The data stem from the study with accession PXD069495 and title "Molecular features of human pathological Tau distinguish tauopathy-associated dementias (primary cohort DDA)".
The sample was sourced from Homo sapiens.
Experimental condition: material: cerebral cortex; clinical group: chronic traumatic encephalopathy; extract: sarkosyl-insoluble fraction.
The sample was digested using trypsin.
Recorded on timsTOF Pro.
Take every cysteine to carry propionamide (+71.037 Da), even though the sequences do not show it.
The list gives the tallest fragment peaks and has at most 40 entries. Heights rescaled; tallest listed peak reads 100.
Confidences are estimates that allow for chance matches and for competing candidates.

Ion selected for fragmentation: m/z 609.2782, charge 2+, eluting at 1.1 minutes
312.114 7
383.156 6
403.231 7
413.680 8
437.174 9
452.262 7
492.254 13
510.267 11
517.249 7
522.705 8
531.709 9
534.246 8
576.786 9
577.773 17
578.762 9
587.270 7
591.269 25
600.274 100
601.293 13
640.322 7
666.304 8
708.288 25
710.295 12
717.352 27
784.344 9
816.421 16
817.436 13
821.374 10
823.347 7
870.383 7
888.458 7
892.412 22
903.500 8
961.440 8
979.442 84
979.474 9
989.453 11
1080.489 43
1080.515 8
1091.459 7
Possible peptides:
* HTSALCNACR [99%]
Chemical formula: C47H80N18O16S2; Calculated mass: 1216.5441 Da; Share of listed intensity explained: 53%; From protein: Talin-2 (TLN2, Q9Y4G6); Position in protein: 1503-1512; Species: Homo sapiens; Observed mass: 1216.542 Da
Matched peaks: p-18^2 at 600.274; y8 at 979.442; y9 at 1080.489; y5 at 708.288; y7 at 892.412; b5-18 at 492.254; b5 at 510.267; y6 at 821.374; y8-18 at 961.440; b6-18 at 666.304; y4 at 534.246